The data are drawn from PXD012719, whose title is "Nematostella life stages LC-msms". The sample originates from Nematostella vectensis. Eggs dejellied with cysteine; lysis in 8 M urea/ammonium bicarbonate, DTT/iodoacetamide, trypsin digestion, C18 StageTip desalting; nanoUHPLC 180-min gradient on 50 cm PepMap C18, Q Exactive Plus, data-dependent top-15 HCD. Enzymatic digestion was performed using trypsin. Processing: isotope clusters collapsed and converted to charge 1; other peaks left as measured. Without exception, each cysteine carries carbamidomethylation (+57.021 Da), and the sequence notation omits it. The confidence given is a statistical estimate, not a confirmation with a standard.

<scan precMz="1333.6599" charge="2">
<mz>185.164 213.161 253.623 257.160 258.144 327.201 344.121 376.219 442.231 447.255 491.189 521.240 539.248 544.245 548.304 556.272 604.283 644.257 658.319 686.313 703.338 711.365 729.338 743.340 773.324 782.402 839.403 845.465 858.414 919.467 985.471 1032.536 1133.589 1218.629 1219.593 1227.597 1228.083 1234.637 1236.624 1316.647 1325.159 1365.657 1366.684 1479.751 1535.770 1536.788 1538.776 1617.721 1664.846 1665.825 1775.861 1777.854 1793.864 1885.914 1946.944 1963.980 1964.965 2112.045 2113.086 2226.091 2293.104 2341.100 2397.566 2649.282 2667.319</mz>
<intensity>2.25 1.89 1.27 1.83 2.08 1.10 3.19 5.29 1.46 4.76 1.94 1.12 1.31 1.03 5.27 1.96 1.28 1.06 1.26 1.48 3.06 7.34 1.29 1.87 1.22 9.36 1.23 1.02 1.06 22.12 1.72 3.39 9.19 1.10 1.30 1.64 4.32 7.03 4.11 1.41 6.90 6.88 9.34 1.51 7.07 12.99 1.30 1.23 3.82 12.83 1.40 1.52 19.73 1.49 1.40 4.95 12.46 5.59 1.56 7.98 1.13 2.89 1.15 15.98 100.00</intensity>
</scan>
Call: VINDNFGLEEGLMTTIHAYTATQK - 99%
Elemental formula: C117H184N30O39S | Theoretical neutral mass: 2665.3058 Da | Precursor mass error: -0.2 ppm | Cleavages seen: 18 of 23 | Organism: Nematostella vectensis | Neutral mass: 2665.305 Da | Residues whose order the peaks leave open: V1-I2, G7-L8, G11-L12, T22-K24
Assignments: 185.164: a2, 213.161: b2, 257.160: y2-H2O, 258.144: y2-NH3, 327.201: b3, 344.121: NDN internal, 376.219: y3, 442.231: b4, 447.255: y4, 491.189: NDNF internal, 539.248: b5-NH3, 548.304: y5, 556.272: b5, 686.313: b6-NH3, 703.338: b6, 711.365: y6, 743.340: b7-NH3, 782.402: y7, 919.467: y8, 985.471: b9-NH3, 1032.536: y9, 1133.589: y10, 1227.597: y22++, 1234.637: y11, 1325.159: precursor-NH3++, 1365.657: y12, 1535.770: y14, 1617.721: b15-NH3, 1664.846: y15, 1775.861: y16-H2O, 1793.864: y16, 1946.944: y18-NH3, 1963.980: y18